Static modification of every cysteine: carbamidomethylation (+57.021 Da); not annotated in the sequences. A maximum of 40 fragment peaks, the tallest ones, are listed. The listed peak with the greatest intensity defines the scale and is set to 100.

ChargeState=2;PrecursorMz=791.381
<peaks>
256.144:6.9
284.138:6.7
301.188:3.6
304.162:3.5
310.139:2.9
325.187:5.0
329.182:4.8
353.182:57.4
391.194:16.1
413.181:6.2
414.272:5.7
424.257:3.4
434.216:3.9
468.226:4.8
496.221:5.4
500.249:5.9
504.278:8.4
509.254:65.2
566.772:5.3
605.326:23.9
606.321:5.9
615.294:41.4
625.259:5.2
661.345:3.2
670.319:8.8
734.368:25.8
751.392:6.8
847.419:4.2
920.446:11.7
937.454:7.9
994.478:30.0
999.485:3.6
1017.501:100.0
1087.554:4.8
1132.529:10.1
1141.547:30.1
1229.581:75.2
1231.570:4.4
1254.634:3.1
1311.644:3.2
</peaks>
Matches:
* (-17.03)-QLQPDPWETLSER (confidence 0.99)
Modifications: cyclisation to pyroglutamate on the N-terminus
Species: Myxococcus xanthus
Neutral mass: 1580.747 Da
Stretches of unproven order: Q1-Q3, E12-R13
Fragment assignments:
- internal PW-CO, 256.144
- internal PW, 284.138
- y2, 304.162
- internal PDP, 310.139
- a3, 325.187
- b3, 353.182
- y3, 391.194
- internal PWE, 413.181
- internal PDPW, 496.221
- y8-H2O^2+, 500.249
- y4, 504.278
- y8^2+, 509.254
- y9^2+, 566.772
- y5, 605.326
- y10^2+, 615.294
- internal PDPWE, 625.259
- y11-H2O^2+, 670.319
- y6, 734.368
- y7, 920.446
- y8-H2O, 999.485
- y8, 1017.501
- y9, 1132.529
- y10, 1229.581
Probable second peptide in the scan: LGTGLFGGEGFIMQR, charge 2, m/z 791.91; its peaks: b4 329.182, y3 434.216, y6 751.392, y8 937.454, y9 994.478, y10 1141.547, y11 1254.634, y12 1311.644

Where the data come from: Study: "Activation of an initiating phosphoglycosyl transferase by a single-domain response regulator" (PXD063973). This sample is of Myxococcus xanthus DK 1622 origin. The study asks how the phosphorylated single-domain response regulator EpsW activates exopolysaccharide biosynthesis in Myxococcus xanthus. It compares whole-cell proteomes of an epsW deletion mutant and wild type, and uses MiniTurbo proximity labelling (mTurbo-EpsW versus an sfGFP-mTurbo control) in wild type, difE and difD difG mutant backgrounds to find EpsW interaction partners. Conditions of this sample: strain: DK1622 background; material: cells. Digestion enzyme: trypsin. For these measurements the instrument was Orbitrap Exploris 480 and fragmentation was done by HCD.